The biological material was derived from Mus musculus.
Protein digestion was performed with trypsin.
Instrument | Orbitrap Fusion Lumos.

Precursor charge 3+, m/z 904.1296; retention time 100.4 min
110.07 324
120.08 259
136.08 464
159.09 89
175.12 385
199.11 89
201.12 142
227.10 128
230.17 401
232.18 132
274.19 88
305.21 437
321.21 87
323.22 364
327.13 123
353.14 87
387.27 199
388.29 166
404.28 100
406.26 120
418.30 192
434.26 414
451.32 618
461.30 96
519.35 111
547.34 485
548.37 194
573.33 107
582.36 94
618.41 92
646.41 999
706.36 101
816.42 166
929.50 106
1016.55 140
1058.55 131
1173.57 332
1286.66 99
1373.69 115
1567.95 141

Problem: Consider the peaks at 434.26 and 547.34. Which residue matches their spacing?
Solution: The residue matching the gap of 113.08 is leucine or isoleucine (L/I), residue mass 113.08.

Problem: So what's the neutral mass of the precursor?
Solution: The value is 2709.367 Da, the product of (m/z − 1.00728) and 3.

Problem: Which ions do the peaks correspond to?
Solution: 136.08 Imm-Y | 175.12 y1 | 199.11 int PE-CO | 201.12 int SI | 227.10 int PE | 274.19 y2 | 305.21 cleaved tag | 387.27 y3 | 406.26 a1 | 434.26 b1 | 519.35 a2 | 547.34 b2 | 573.33 y5 | 618.41 a3 | 646.41 b3 | 816.42 y7 | 929.50 y8 | 1016.55 b7 | 1058.55 y9 | 1173.57 y10 | 1286.66 y11 | 1373.69 y12

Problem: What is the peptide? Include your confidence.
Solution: [TMTpro]-EIVPESGYSASIDEINEADLVR 99%

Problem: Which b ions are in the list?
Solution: b1, b2, b3 and b7.

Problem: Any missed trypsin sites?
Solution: None were missed.

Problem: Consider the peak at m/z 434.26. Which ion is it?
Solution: The ion b1 gives the peak at m/z 434.26; it corresponds to the first residue (E), charge 1+.